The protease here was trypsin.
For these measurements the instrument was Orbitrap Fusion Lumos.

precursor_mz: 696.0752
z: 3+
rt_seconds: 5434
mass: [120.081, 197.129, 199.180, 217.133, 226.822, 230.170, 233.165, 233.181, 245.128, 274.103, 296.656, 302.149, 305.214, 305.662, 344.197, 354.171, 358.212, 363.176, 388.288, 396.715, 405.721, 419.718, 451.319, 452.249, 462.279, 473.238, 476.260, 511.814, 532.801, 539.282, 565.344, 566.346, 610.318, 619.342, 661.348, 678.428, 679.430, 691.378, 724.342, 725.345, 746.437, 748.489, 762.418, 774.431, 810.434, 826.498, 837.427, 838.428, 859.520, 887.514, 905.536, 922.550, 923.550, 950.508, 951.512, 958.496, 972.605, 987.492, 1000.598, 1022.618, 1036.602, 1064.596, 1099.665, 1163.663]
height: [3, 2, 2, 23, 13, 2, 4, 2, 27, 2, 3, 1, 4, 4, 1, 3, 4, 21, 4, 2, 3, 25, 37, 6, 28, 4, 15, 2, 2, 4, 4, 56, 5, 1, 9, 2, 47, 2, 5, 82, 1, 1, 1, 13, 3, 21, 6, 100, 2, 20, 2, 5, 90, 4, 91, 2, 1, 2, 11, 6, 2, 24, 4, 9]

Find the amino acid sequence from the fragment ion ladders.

The 3+ precursor at m/z 696.0752 corresponds to a neutral mass of 2085.204 Da.

We read the y series from the C-terminus, starting from water plus a proton (19.018):
y1 451.319: +432.301 = K(+304.21)
y2 566.346: +115.027 = D
y3 679.430: +113.084 = L/I
y4 826.498: +147.068 = F
y5 923.550: +97.052 = P
y6 1022.618: +99.068 = V
The last y ion falls 1063.59 short of MH+, which corresponds to a gap (residues unknown)

b-ion ladder, read starting at the N-terminus, from a single proton (1.007):
b1 452.249: +451.242 = M(+15.99) with the terminal +304.21
b2 539.282: +87.033 = S
b3 610.318: +71.036 = A
b4 725.345: +115.027 = D
b5 838.428: +113.083 = L/I
b6 951.512: +113.084 = L/I
b7 1064.596: +113.084 = L/I
b8 1163.663: +99.067 = V

So the match is [TMTpro]-M[Oxidation]SADLLIVPFIDK[TMTpro], and its mass works out to 2085.204 Da. The masses do not tell L from I, so that choice is not read from the ladders.

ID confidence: very strong
Peaks accounted for:
mz,ion
838.43,b(5)
951.51,b(6)
923.55,y(5)
725.35,b(4)
566.35,y(2)
679.43,y(3)
451.32,y(1)
462.28,y(5)++
245.13,internal PF
1064.60,b(7)
217.13,internal PF-CO
826.50,y(4)
887.51,b(6)-CH4SO
774.43,b(5)-CH4SO
1000.60,b(7)-CH4SO
661.35,b(4)-CH4SO
1163.66,b(8)
1022.62,y(6)
452.25,b(1)
610.32,b(3)
305.21,intact tag
358.21,internal PFI
1099.67,b(8)-CH4SO
473.24,internal PFID
539.28,b(2)
120.08,F immonium
810.43,a(5)
905.54,y(5)-H2O
511.81,y(6)++
197.13,internal VP
1036.60,a(7)
274.10,internal SAD
344.20,internal VPF